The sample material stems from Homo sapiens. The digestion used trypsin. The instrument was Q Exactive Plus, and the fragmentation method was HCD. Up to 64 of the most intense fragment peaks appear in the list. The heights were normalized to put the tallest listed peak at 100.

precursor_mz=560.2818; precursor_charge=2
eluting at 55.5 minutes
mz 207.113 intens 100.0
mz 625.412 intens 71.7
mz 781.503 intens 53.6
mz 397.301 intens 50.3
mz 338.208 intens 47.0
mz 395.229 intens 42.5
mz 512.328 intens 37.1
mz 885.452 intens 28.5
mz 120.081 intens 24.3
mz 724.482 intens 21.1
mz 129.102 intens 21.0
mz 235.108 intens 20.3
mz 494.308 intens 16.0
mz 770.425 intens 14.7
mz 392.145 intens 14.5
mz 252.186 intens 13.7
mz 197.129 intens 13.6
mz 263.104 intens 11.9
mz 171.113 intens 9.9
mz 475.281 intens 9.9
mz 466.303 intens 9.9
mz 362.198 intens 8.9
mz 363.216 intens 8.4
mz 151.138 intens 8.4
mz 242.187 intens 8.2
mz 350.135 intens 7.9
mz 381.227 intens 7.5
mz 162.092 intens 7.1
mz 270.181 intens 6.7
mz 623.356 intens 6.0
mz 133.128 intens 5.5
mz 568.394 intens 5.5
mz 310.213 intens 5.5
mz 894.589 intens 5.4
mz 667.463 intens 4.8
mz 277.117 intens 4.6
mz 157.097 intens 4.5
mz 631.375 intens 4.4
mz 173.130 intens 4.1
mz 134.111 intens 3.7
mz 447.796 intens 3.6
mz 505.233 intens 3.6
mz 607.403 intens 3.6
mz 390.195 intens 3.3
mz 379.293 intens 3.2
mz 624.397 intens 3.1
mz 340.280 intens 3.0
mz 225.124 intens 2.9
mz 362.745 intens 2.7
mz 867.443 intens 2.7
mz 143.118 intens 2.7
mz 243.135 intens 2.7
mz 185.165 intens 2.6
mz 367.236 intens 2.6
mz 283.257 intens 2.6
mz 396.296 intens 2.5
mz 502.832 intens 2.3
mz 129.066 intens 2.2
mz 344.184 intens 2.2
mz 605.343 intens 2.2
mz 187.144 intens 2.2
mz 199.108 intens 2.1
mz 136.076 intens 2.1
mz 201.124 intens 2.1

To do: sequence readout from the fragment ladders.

The precursor sits at m/z 560.2818 with charge 2+, so the neutral mass is 1118.549 Da.

The y ladder begins at 19.018 (water plus a proton) and is read from the C-terminus:
y1 151.138: +132.120 = K(+4.03)
y2 252.186: +101.048 = T
y3 381.227: +129.041 = E
y4 494.308: +113.081 = L/I
y5 623.356: +129.048 = E
y6 770.425: +147.069 = F
y7 885.452: +115.027 = D
MH+ exceeds the last y ion by 234.10, corresponding to maybe A + Y, or F + S, or H + P; order not shown

b ladder, starting at 1.007 for a proton, read from the N-terminus:
b2 235.108: +234.101 = maybe A + Y, or F + S, or H + P; order not shown
b3 350.135: +115.027 = D

The steps fix [234.101 Da]DFELETK(+4), where a mass stands for residues that they leave open. Leu and Ile weigh the same, so both are written L.

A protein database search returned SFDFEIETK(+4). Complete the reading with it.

- SF: calculated 234.100, observed 234.101
Whole peptide: calculated 1118.543 Da, measured 1118.549.

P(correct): 99%
Matched peaks:
151.138 y1
252.186 y2
381.227 y3
494.308 y4
623.356 y5
770.425 y6
885.452 y7
235.108 b2
350.135 b3
133.128 y1-H2O
134.111 y1-NH3
363.216 y3-H2O
605.343 y5-H2O
867.443 y7-H2O
207.113 a2
344.184 int IET
392.145 int DFE
505.233 int DFEI
120.081 imm F